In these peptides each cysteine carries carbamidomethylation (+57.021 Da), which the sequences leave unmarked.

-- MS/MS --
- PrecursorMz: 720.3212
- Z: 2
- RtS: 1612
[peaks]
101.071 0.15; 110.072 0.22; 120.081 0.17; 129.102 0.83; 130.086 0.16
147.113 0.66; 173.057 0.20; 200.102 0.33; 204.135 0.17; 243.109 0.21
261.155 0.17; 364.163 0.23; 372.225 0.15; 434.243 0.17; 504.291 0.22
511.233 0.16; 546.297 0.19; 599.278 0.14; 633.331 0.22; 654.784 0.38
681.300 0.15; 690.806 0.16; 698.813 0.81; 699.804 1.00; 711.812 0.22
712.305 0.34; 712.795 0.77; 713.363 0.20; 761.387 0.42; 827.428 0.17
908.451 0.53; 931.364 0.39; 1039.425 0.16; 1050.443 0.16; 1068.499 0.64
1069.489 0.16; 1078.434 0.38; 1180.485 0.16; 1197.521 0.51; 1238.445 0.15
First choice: (carb)-AQECFQERSNK
Assignment confidence: 99%
Other candidates: none found
Elemental formula: C57H90N20O22S
Monoisotopic mass: 1438.6259 Da
Precursor error: +1.3 ppm
Protein match: Disintegrin and metalloproteinase domain-containing protein 17 (ADAM17, P78536)
Position in protein: 466-476
Neutral mass: 1438.628 Da
Order taken from the database: A1-Q2, R8-S9
Fragment matches: {"147.113": "y1", "261.155": "y2", "504.291": "y4", "633.331": "y5", "761.387": "y6", "908.451": "y7", "1068.499": "y8", "1197.521": "y9", "599.278": "y9++", "243.109": "b2", "129.102": "y1-H2O", "130.086": "y1-NH3", "1180.485": "y9-NH3", "654.784": "y10-NH3++", "711.812": "prec-NH3++", "101.071": "immonium Q", "120.081": "immonium F"}

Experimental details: The biological source of the sample is Homo sapiens. The sample: strain: U2OS; treatment: hydroxyurea; time: 24 h; extract: His10-SUMO-2 conjugate purification (denaturing). The protease used was trypsin. Peptide fragmentation: HCD.